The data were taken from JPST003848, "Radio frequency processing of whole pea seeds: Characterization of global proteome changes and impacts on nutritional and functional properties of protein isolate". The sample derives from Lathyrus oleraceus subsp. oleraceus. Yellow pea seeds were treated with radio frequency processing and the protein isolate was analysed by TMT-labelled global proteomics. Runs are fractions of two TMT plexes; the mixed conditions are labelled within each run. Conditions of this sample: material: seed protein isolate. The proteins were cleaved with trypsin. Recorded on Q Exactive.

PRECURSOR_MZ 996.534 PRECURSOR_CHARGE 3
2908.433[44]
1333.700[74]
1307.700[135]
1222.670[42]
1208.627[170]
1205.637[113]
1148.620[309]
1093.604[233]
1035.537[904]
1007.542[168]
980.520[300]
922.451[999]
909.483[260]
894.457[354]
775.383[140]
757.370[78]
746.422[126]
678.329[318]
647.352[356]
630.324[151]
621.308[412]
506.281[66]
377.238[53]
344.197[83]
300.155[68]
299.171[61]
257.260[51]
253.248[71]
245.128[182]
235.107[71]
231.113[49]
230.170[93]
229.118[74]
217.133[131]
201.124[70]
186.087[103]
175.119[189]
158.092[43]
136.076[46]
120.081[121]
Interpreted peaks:
175.12,y1
647.35,y5
746.42,y6
909.48,y7
980.52,y8
1093.60,y9
1208.63,y10
1307.70,y11
377.24,b1
506.28,b2
621.31,b3
678.33,b4
775.38,b5
922.45,b6
1035.54,b7
1148.62,b8
1205.64,b9
1333.70,b10
158.09,y1-NH3
630.32,y5-NH3
757.37,b5-H2O
894.46,a6
1007.54,a7
186.09,int. GQ
201.12,int. SL
217.13,int. PF-CO
229.12,int. DI
235.11,int. FS
245.13,int. PF
299.17,int. LGQ
300.16,int. DIA
344.20,int. VPF
120.08,F immonium
136.08,Y immonium
230.17,whole tag
Sequence: [TMT6plex]-FEDGPFLLGQFSLVDIAYVPFVER
ID confidence: secure, 99%
Modified residues: a TMT 6/10/11-plex tag on the N-terminus
Chemical formula: C141[13C]4H212N29[15N]O38
Monoisotopic mass: 2986.5683 Da
Protein: glutathione transferase (GST, Q76KW1)
Location: 156-179
Protein's organism: Pisum sativum
Observed mass: 2986.580 Da